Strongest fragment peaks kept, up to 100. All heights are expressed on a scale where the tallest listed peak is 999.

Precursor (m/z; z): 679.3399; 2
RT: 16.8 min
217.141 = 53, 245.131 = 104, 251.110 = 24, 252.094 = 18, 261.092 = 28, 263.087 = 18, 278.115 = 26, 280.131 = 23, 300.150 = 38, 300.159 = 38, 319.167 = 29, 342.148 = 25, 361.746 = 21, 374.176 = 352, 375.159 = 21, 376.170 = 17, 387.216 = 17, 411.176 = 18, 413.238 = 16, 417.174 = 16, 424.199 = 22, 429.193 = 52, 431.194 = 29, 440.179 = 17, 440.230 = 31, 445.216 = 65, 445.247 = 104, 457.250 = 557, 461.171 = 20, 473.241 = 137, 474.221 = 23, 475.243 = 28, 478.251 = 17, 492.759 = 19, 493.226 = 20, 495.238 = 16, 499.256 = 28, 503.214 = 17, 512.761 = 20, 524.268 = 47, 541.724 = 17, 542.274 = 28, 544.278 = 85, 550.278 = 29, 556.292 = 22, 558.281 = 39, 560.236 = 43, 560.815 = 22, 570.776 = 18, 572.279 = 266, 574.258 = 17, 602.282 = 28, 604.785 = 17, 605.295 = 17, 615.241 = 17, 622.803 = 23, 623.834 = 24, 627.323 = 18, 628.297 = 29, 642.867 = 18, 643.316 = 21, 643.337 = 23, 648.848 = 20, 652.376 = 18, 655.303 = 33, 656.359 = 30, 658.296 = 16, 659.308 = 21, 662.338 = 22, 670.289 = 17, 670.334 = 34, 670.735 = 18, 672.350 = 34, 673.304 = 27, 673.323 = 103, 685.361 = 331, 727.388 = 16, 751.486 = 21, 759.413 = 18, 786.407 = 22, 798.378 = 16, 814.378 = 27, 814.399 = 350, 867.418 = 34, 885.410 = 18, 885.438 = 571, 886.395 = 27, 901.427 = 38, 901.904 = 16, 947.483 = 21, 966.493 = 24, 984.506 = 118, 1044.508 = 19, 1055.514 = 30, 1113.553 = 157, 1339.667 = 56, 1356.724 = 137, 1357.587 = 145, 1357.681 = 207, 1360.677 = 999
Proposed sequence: LMEVAELDPQGR [firm, 99%]
Modified residues: none
Elemental formula: C57H96N16O20S
Backbone bonds with an ion: 8 of 11
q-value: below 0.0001
Protein: Aminoglycoside phosphotransferase (Amuc_0729, B2UQ31)
Protein's organism: Akkermansia muciniphila
Peak labels: y4 = 457.25, y5 = 572.28, y6 = 685.36, y7 = 814.40, y8 = 885.44, y9 = 984.51, y9++ = 492.76, y10 = 1113.55, y11++ = 622.80, b2 = 245.13, b3 = 374.18, b4 = 473.24, b5 = 544.28, b6 = 673.32, b7 = 786.41, b8 = 901.43, y4-NH3 = 440.23, y8-H2O = 867.42, y9-H2O = 966.49, b6-H2O = 655.30, a2 = 217.14, a4 = 445.25, p-H2O++ = 670.33, p = 1357.68, ME internal = 261.09, VAEL internal = 413.24, EVAE internal = 429.19, MEVA internal = 431.19

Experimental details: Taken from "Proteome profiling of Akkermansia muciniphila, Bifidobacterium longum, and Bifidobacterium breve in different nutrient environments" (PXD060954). The sample is from Akkermansia muciniphila ATCC BAA-835. Sample details: strain: ATCC BAA-835; treatment: monoculture; medium: BHI base medium; material: cell pellet; time: 24 h. enzyme=trypsin. MS/MS acquired on timsTOF Pro.